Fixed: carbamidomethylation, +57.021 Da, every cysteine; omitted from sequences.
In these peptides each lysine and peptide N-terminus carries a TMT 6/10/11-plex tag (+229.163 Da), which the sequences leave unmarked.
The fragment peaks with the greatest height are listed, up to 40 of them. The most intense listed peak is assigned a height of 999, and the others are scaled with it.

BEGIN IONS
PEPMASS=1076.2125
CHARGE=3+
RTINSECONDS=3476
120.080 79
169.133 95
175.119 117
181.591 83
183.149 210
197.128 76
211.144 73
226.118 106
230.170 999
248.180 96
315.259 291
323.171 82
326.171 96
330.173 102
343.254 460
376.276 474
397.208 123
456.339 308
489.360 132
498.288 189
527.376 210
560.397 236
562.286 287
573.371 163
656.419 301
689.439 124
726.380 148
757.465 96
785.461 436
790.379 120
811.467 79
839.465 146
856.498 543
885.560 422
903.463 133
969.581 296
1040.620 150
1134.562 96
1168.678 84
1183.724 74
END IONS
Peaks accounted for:
175.119: y_1+
573.371: y_5+
1134.562: y_10+
562.286: b_3+
790.379: b_5+
903.463: b_6+
498.288: b_3-CH4SO+
726.380: b_5-CH4SO+
839.465: b_6-CH4SO+
230.170: tag ion
Top candidate: M(+15.99)GQPMLPILPPQLDSNDSETEDATLLR
Probability correct: 0.60
Also possible: -
Neutral mass: 3225.616 Da

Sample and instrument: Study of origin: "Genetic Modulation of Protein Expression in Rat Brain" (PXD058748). Species of origin: Rattus norvegicus. The proteins were cleaved with trypsin. Instrument: Orbitrap Fusion (fragmentation by HCD).